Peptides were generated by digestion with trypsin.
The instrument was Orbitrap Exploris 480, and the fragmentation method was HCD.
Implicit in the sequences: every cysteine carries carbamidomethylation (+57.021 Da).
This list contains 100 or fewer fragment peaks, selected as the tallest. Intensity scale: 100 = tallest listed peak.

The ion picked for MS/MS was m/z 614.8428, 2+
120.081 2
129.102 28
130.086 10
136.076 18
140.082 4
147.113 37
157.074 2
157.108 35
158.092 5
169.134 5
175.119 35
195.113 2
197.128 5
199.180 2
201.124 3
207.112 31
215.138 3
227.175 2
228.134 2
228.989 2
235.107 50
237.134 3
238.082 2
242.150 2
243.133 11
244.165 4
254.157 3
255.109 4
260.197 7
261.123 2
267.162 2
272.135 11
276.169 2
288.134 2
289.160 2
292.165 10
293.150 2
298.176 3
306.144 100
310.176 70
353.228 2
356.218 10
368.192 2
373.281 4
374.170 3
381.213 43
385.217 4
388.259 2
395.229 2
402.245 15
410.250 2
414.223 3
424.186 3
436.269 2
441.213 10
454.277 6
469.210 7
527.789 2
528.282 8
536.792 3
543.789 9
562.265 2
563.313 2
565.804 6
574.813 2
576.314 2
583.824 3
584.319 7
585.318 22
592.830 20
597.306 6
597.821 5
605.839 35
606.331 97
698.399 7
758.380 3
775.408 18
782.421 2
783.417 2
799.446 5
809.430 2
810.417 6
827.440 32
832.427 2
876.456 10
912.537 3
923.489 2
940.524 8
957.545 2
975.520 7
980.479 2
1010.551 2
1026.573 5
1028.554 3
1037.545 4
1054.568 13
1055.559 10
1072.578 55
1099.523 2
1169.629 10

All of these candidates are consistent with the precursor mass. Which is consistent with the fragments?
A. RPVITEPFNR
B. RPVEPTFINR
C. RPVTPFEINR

Result: C, RPVTPFEINR. Count the b and y ions that match: 11 for A, 14 for B and 18 for C.

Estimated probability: 99%
Fragment annotation: 120.081 immonium F | 157.108 y1-H2O | 158.092 y1-NH3 | 175.119 y1 | 237.134 b2-NH3 | 254.157 b2 | 267.162 b5-H2O²⁺ | 272.135 y2-NH3 | 276.169 b5²⁺ | 289.160 y2 | 298.176 PVT internal | 353.228 b3 | 374.170 PFE internal | 385.217 y3-NH3 | 395.229 PVTP internal | 402.245 y3 | 414.223 b7²⁺ | 436.269 b4-H2O | 454.277 b4 | 527.789 b9²⁺ | 528.282 y9-NH3²⁺ | 536.792 y9²⁺ | 605.839 parent-H2O²⁺ | 606.331 parent-NH3²⁺ | 698.399 b6 | 758.380 y6-NH3 | 775.408 y6 | 799.446 a7 | 809.430 b7-H2O | 810.417 b7-NH3 | 827.440 b7 | 876.456 y7 | 923.489 b8-NH3 | 940.524 b8 | 975.520 y8 | 1026.573 a9 | 1037.545 b9-NH3 | 1054.568 b9 | 1055.559 y9-NH3 | 1072.578 y9